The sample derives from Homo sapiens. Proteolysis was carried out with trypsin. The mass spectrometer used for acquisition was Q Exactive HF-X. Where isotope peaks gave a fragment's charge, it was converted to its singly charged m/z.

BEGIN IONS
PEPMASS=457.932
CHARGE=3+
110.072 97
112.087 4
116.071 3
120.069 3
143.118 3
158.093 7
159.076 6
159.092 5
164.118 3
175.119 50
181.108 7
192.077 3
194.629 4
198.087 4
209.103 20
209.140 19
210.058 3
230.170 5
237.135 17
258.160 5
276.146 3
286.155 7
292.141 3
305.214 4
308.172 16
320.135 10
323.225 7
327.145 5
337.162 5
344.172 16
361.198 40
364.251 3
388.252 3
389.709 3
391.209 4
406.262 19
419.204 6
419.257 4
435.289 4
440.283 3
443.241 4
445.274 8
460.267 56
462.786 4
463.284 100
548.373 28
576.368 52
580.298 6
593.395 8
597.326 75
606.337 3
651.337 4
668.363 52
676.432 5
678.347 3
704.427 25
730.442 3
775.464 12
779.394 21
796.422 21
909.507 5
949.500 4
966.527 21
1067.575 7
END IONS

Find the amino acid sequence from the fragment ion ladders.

Precursor at m/z 457.932 and 3+, hence neutral mass 1370.774 Da.

y series, reading in from the C-terminus, initial value water plus a proton (19.018):
y1 175.119: +156.101 = R
y2 361.198: +186.079 = W
y3 460.267: +99.069 = V
y4 597.326: +137.059 = H
y5 668.363: +71.037 = A
y6 796.422: +128.059 = Q
y7 909.507: +113.085 = L/I
y8 966.527: +57.020 = G
MH+ exceeds the last y ion by 405.25, corresponding to T with the terminal +304.21

b-ion ladder, read starting at the N-terminus, from a single proton (1.007):
b1 406.262: +405.255 = T with the terminal +304.21
b2 463.284: +57.022 = G
b3 576.368: +113.084 = L/I
b4 704.427: +128.059 = Q
b5 775.464: +71.037 = A

The matched peptide reads [TMTpro]-TGLQAHVWR and has a calculated mass of 1370.774 Da. Caveat: nothing in these steps tells L from I.

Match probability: 99%
Matched peaks:
Imm-H 110.072
Imm-R-NH3 112.087
y1-NH3 158.093
Imm-W 159.092
y1 175.119
AH-CO internal 181.108
AH internal 209.103
HV-CO internal 209.140
HV internal 237.135
VW-CO internal 258.160
VW internal 286.155
intact tag 305.214
AHV internal 308.172
QAH internal 337.162
y2-NH3 344.172
y2 361.198
b1 406.262
a2 435.289
y3-NH3 443.241
b2-H2O 445.274
y3 460.267
b2 463.284
a3 548.373
b3 576.368
y4-NH3 580.298
y4 597.326
y5-NH3 651.337
y5 668.363
a4 676.432
b4 704.427
b5 775.464
y6-NH3 779.394
y6 796.422
y7 909.507
y8-NH3 949.500
y8 966.527